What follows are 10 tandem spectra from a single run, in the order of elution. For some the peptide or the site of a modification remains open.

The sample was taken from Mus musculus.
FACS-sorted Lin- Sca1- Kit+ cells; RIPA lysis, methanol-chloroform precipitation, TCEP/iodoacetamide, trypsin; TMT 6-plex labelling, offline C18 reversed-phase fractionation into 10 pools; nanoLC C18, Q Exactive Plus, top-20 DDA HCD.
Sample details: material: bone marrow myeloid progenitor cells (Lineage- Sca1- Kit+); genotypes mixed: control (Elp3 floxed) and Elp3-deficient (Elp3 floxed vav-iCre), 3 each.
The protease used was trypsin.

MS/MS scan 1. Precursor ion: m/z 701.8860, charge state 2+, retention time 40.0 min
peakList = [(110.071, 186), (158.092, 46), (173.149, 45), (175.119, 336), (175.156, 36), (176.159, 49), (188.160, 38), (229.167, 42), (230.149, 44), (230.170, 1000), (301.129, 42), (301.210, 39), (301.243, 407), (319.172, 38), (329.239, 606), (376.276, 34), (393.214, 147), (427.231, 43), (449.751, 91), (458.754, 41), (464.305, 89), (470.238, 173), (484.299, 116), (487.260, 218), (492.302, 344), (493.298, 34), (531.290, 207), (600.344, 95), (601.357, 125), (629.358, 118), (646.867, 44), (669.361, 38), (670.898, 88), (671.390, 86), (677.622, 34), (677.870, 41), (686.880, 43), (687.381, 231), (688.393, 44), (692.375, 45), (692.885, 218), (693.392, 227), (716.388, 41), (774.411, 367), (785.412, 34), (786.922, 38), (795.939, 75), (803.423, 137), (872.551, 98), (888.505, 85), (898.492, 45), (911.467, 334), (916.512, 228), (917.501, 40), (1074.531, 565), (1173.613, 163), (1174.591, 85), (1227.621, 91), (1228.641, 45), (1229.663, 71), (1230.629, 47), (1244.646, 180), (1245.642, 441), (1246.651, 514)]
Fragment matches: 110.07 [imm(H)]; 158.09 [y1-NH3]; 175.12 [y1]; 230.17 [whole tag]; 301.13 [internal YH]; 301.24 [a1]; 319.17 [y3]; 329.24 [b1]; 393.21 [b5-H2O²⁺]; 449.75 [b6-H2O²⁺]; 458.75 [b6²⁺]; 464.31 [a2]; 470.24 [y5-NH3]; 487.26 [y5]; 492.30 [b2]; 600.34 [y6]; 601.36 [a3]; 629.36 [b3]; 669.36 [y7-H2O]; 687.38 [y7]; 688.39 [a4]; 692.89 [precursor-H2O²⁺]; 693.39 [precursor-H2O²⁺ isotope]; 716.39 [b4]; 774.41 [y8]; 785.41 [b5-H2O]; 803.42 [b5]; 898.49 [b6-H2O]; 911.47 [y9]; 916.51 [b6]; 1074.53 [y10]; 1228.64 [b10]
Proposed sequence: [+229.1629]-VYHSSLPASGR
How sure: 99%

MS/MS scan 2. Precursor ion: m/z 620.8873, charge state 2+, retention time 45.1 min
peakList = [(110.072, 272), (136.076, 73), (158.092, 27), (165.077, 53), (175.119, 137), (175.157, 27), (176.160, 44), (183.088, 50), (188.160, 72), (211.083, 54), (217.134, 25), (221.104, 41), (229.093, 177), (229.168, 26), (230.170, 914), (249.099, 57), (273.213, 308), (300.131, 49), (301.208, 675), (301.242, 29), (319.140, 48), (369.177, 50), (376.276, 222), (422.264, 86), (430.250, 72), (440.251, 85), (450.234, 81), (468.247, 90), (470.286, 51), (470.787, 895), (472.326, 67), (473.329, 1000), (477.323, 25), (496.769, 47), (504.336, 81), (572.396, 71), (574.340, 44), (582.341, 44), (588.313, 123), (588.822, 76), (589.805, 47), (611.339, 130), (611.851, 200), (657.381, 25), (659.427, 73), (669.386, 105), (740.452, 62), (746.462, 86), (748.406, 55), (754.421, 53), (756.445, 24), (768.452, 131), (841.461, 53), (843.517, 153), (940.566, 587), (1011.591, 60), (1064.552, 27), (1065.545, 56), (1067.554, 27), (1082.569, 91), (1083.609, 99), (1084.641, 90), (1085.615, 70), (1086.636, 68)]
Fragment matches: 230.17 [whole tag]; 273.21 [a1]; 301.21 [b1]; 369.18 [internal PPSS]; 376.28 [y1]; 422.26 [y6²⁺]; 468.25 [internal PPSSV]; 470.79 [y7²⁺]; 473.33 [y2]; 572.40 [y3]; 582.34 [b4]; 659.43 [y4]; 669.39 [b5]; 740.45 [a6]; 746.46 [y5]; 768.45 [b6]; 843.52 [y6]; 940.57 [y7]
Proposed sequence: [+229.1629]-APPSSVPK[+229.1629]
How sure: 99%

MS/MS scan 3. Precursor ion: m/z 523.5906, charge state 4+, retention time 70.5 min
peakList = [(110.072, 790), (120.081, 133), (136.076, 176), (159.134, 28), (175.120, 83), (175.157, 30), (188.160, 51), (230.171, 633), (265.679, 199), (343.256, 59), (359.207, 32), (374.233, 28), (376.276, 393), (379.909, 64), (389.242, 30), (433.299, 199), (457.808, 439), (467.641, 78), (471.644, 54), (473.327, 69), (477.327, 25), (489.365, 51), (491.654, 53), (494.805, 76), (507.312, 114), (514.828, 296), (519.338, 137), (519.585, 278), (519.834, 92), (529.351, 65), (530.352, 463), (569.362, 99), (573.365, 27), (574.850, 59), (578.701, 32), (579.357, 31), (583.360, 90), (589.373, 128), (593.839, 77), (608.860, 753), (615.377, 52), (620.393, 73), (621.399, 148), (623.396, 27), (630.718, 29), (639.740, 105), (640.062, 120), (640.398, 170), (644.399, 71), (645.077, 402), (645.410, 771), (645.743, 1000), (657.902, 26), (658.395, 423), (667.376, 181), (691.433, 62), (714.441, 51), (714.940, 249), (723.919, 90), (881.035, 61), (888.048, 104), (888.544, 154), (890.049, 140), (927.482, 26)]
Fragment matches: 230.17 [whole tag]; 343.26 [b1]; 376.28 [y1]; 457.81 [b4²⁺]; 467.64 [b6³⁺]; 507.31 [y2]; 519.34 [precursor-NH3⁴⁺]; 519.59 [precursor-NH3⁴⁺ isotope]; 519.83 [precursor-NH3⁴⁺ 2nd isotope]; 589.37 [y6²⁺]; 620.39 [y3]; 691.43 [y4]
Proposed sequence: [+229.1629]-LVK[+229.1629]DK[+229.1629]EALMK[+229.1629]
How sure: 90%

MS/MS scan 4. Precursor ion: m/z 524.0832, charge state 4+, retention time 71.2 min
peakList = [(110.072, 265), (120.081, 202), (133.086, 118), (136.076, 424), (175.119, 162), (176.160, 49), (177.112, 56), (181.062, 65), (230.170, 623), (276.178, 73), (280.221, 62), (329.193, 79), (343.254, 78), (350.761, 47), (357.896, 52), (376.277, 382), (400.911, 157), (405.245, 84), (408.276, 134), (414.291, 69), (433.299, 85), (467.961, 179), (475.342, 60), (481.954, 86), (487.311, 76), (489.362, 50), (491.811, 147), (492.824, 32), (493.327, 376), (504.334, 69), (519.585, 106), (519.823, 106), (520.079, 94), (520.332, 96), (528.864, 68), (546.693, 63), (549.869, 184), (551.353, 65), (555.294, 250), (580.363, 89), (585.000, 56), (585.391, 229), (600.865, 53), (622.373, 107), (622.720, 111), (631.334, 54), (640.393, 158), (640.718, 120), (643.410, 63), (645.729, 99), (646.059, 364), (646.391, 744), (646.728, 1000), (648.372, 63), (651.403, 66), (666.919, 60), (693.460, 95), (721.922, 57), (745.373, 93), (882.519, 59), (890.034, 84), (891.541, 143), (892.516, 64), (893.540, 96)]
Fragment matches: 136.08 [imm(Y)]; 175.12 [y1]; 230.17 [whole tag]; 350.76 [b2²⁺]; 405.25 [y5²⁺]; 519.59 [precursor-H2O⁴⁺]; 519.82 [precursor-NH3⁴⁺]; 520.08 [precursor-NH3⁴⁺ isotope]; 520.33 [precursor-NH3⁴⁺ 2nd isotope]; 528.86 [b6²⁺]
Proposed sequence: [+229.1629]-K[+229.1629]LVSAVVEYGGK[+229.1629]R
How sure: 50%
Close rivals: other, 50%

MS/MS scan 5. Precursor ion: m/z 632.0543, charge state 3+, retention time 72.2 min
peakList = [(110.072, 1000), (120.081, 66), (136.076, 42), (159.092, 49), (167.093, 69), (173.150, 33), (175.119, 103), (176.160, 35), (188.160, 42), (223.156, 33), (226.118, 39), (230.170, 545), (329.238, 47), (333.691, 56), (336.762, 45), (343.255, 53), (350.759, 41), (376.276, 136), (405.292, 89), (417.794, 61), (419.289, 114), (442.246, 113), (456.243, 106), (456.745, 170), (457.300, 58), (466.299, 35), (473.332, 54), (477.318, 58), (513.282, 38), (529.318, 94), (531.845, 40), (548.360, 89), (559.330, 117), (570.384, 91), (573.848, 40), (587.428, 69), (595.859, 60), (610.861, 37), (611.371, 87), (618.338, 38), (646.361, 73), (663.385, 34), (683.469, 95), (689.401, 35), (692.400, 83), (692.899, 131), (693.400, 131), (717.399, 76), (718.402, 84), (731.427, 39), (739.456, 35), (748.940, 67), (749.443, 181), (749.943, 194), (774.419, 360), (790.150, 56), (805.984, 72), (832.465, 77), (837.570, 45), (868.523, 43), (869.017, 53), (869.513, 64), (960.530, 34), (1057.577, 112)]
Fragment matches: 110.07 [imm(H)]; 159.09 [imm(W)]; 175.12 [y1]; 230.17 [whole tag]; 350.76 [b2²⁺]; 419.29 [b3²⁺]; 531.85 [b5²⁺]; 573.85 [b6-NH3²⁺]; 587.43 [b1]; 618.34 [y5]; 731.43 [y6]; 832.47 [y7]; 837.57 [b3]; 960.53 [y8]; 1057.58 [y9]
Proposed sequence: [+229.1629]-K[+229.1629]IHPQTIISGWR
How sure: 99%
Likely co-fragmented peptide: [+229.1629]-ITDSAGHILYAK[+229.1629]EDATK[+229.1629] (4+), giving 376.28 [y1]; 548.36 [y3]; 559.33 [b3]; 646.36 [b4]; 663.39 [y4]; 717.40 [b5]; 774.42 [b6]

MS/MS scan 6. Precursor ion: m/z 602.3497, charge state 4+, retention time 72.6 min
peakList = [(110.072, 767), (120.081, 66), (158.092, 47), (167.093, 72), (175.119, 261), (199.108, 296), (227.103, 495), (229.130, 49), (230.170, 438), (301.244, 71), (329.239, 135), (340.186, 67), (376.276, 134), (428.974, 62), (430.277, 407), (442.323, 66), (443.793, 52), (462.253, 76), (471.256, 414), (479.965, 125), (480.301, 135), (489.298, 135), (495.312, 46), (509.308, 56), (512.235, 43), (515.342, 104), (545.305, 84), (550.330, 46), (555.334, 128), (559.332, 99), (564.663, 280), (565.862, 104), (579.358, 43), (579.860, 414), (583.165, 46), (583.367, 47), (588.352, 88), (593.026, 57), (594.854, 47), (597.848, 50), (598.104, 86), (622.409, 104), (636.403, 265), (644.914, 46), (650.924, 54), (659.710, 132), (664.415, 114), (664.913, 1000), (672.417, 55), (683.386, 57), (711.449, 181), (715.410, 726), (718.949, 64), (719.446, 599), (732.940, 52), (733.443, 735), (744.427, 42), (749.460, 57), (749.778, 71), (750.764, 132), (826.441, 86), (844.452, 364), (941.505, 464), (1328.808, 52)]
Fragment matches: 110.07 [imm(H)]; 158.09 [y1-NH3]; 175.12 [y1]; 199.11 [internal PE-CO]; 227.10 [internal PE]; 229.13 [y2-NH3]; 230.17 [whole tag]; 301.24 [a1]; 329.24 [b1]; 340.19 [internal PEI]; 430.28 [y4]; 442.32 [b2]; 462.25 [y9-H2O²⁺]; 471.26 [y9²⁺]; 489.30 [b9³⁺]; 512.24 [internal PEIGD]; 515.34 [b5²⁺]; 545.31 [y5]; 564.66 [b11³⁺]; 579.86 [b6²⁺]; 588.35 [internal TEK[+229.1629]]; 597.85 [precursor-H2O⁴⁺]; 598.10 [precursor-H2O⁴⁺ isotope]; 636.40 [b7²⁺]; 659.71 [b14³⁺]; 664.91 [b8²⁺]; 672.42 [b4]; 683.39 [b15³⁺]; 715.41 [y7]; 733.44 [b9²⁺]; 826.44 [y8-H2O]; 844.45 [y8]; 941.51 [y9]; 1328.81 [b8]
Proposed sequence: [+229.1629]-VLTEK[+229.1629]ELGHPEIGDAIAR
How sure: 99%

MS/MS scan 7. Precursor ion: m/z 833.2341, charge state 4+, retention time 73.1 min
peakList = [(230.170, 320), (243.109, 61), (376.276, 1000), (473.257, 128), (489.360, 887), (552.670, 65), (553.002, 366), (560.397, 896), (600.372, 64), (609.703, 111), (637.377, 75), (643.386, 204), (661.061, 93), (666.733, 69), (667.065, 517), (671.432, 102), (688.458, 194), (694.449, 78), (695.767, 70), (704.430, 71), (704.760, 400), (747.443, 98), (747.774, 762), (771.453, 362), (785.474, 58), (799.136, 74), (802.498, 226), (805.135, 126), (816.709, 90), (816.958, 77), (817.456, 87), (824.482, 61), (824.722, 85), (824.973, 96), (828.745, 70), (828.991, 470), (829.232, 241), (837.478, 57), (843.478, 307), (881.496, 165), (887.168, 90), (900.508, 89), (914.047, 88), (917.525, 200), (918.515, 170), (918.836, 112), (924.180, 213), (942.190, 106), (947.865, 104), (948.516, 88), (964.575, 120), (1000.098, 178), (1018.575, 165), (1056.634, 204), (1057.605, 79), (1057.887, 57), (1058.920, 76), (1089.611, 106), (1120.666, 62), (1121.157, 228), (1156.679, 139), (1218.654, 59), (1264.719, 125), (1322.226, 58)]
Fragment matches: 230.17 [whole tag]; 243.11 [internal NQ]; 376.28 [y1]; 473.26 [b3]; 489.36 [y2]; 553.00 [b10³⁺]; 560.40 [y3]; 609.70 [b12³⁺]; 643.39 [b13³⁺]; 667.07 [b14³⁺]; 671.43 [y4-NH3]; 688.46 [y4]; 694.45 [b7²⁺]; 704.76 [b15³⁺]; 747.77 [b16³⁺]; 771.45 [b17³⁺]; 785.47 [y5-NH3]; 802.50 [y5]; 805.14 [b18³⁺]; 828.99 [b10²⁺]; 843.48 [b19³⁺]; 881.50 [b20³⁺]; 900.51 [y6-NH3]; 914.05 [b12²⁺]; 917.53 [y6]; 924.18 [b21³⁺]; 947.87 [b22³⁺]; 964.58 [b13²⁺]; 1000.10 [b14²⁺]; 1018.58 [y7]; 1056.63 [b15²⁺]; 1089.61 [y8]; 1121.16 [b16²⁺]; 1156.68 [b17²⁺]; 1218.65 [y9]; 1264.72 [b19²⁺]
Proposed sequence: [+229.1629]-GADK[+229.1629]TVK[+229.1629]GPDGLTALEATDNQAIK[+229.1629]
How sure: 99%

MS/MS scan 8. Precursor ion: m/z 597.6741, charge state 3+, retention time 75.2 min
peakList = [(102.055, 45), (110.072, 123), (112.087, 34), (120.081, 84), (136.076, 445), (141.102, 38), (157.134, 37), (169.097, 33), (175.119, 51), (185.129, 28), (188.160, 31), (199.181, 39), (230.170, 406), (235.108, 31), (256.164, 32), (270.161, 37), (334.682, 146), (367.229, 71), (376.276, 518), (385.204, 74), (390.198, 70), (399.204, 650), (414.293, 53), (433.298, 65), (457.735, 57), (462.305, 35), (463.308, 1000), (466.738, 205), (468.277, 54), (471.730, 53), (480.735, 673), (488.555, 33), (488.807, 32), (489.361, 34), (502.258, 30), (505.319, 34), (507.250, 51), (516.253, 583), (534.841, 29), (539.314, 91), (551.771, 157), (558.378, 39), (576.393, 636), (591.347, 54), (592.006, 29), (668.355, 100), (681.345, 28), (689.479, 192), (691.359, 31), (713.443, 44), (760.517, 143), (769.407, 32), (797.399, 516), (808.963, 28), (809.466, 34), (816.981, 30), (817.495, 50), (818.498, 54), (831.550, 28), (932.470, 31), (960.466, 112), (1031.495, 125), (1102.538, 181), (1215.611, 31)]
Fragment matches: 102.06 [imm(E)]; 110.07 [imm(H)]; 136.08 [imm(Y)]; 157.13 [internal AL-CO]; 185.13 [internal AL]; 230.17 [whole tag]; 235.11 [internal YA]; 256.16 [internal AAL]; 270.16 [b3²⁺]; 334.68 [b4²⁺]; 367.23 [b1]; 376.28 [y1]; 390.20 [b5-H2O²⁺]; 399.20 [b5²⁺]; 463.31 [y2]; 468.28 [b2]; 471.73 [b6-H2O²⁺]; 480.74 [b6²⁺]; 488.81 [y7-H2O²⁺]; 507.25 [b7-H2O²⁺]; 516.25 [b7²⁺]; 539.31 [b3]; 551.77 [b8²⁺]; 558.38 [y3-H2O]; 576.39 [y3]; 668.36 [b4]; 689.48 [y4]; 760.52 [y5]; 769.41 [a5]; 797.40 [b5]; 831.55 [y6]; 932.47 [a6]; 960.47 [b6]; 1031.50 [b7]; 1102.54 [b8]; 1215.61 [b9]
Proposed sequence: [+229.1629]-HTAEEYAALLSK[+229.1629]
How sure: 99%

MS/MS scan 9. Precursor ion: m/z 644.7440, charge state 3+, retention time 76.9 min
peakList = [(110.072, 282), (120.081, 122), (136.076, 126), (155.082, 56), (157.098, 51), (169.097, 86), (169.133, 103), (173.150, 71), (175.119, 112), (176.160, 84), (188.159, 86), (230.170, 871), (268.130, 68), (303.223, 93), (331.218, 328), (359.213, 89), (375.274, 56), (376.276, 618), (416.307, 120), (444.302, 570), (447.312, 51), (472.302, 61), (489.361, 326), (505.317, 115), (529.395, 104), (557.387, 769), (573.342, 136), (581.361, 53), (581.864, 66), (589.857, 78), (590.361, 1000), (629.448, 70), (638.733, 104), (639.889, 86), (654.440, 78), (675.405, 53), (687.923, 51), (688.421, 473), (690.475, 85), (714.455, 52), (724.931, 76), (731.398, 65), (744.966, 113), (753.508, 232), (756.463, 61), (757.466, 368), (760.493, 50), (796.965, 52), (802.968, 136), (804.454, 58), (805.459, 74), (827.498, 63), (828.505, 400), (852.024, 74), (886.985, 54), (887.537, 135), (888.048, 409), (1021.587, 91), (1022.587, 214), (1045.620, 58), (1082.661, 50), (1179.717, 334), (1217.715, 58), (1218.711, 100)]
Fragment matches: 136.08 [imm(Y)]; 155.08 [internal PG]; 230.17 [whole tag]; 303.22 [a1]; 331.22 [b1]; 376.28 [y1]; 416.31 [a2]; 444.30 [b2]; 505.32 [y2]; 529.40 [a3]; 557.39 [b3]; 581.36 [y6-H2O²⁺]; 581.86 [y6-H2O²⁺ isotope]; 590.36 [y6²⁺]; 638.73 [precursor-H2O³⁺]; 639.89 [y7²⁺]; 654.44 [b4]; 675.41 [internal PGYK[+229.1629]]; 688.42 [y8²⁺]; 714.46 [b9²⁺]; 744.97 [y9²⁺]; 753.51 [b5]; 1082.66 [y5]; 1179.72 [y6]
Proposed sequence: [+229.1629]-TLLPVPGYK[+229.1629]EK[+229.1629]
How sure: 99%

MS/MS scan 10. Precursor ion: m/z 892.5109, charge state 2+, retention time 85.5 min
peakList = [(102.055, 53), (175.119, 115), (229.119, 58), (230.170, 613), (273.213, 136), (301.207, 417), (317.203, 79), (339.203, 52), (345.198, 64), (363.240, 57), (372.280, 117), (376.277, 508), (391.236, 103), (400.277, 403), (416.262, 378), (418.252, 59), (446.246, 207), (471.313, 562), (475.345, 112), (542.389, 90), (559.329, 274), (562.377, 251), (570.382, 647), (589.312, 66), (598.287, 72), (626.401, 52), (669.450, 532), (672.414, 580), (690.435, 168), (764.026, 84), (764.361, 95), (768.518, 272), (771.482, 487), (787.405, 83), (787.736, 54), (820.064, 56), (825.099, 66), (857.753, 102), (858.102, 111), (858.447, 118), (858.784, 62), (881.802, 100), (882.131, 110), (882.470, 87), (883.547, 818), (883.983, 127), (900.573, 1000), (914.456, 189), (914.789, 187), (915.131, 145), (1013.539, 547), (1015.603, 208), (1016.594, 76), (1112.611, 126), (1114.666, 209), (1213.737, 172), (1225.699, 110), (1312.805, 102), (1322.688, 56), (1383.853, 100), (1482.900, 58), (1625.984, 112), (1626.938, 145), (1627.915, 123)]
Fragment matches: 102.06 [imm(E)]; 175.12 [y1]; 230.17 [whole tag]; 317.20 [b1]; 416.26 [y4]; 418.25 [a2]; 446.25 [b2]; 559.33 [b3]; 598.29 [internal PGSQLD]; 672.41 [b4]; 771.48 [b5]; 1013.54 [y10]; 1112.61 [y11]; 1225.70 [y12]
Proposed sequence: [+229.1629]-SELLVPGSQLDLGAR
How sure: 99%